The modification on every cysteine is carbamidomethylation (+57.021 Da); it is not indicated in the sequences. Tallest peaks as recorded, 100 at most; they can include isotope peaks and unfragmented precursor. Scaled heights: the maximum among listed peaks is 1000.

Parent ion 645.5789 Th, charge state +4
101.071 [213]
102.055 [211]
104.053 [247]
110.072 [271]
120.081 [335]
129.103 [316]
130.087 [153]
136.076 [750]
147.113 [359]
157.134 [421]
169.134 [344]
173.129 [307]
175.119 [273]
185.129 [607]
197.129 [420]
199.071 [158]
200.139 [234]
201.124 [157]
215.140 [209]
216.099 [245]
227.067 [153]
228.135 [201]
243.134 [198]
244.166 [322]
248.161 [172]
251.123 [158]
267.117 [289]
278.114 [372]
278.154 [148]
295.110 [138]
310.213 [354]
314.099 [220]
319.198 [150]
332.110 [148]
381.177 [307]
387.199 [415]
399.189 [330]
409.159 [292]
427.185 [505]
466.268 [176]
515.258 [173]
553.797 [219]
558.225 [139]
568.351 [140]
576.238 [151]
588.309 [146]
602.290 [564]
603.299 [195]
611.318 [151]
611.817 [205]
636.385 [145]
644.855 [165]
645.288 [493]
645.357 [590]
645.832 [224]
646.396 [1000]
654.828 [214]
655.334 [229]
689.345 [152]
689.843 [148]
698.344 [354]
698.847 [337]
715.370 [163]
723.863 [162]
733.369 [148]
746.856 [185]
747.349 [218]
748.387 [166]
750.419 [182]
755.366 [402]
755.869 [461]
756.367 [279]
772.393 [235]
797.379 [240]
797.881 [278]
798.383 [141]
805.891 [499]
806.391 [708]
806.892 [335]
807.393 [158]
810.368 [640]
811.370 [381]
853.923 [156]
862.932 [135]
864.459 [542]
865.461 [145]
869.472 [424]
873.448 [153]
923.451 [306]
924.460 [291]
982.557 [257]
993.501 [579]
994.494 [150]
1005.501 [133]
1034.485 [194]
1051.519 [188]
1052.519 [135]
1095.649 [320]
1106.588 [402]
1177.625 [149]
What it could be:
1. SIHNLSLPHYNTSLETGLSQPDR, probability 0.99
Mods: none | Formula: C111H175N33O38 | Theoretical neutral mass: 2578.2776 Da | Bonds covered: 9 of 22 | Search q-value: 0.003 | Species: Gallus gallus | Stretches of unproven order: S1-I2, H3-T12, S13-E15, P21-D22
Annotated peaks: 175.119: y1; 387.199: y3; 515.258: y4; 602.290: y5; 715.370: y6; 772.393: y7; 873.448: y8; 201.124: b2; 689.345: b12++; 853.923: b15++; 698.344: y6-NH3; 755.366: y7-NH3; 748.387: b7-NH3; 723.863: b13-H2O++; 173.129: a2; 101.071: Q immonium; 102.055: E immonium; 110.072: H immonium; 136.076: Y immonium; 689.843: b12++ M+1; 756.367: y7-NH3 M+1

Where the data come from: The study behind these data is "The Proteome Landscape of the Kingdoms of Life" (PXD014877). Conditions of this sample: organism: Gallus gallus; fraction: high-pH fraction 7. Digestion: trypsin. Acquisition details: instrument Q Exactive, fragmentation HCD.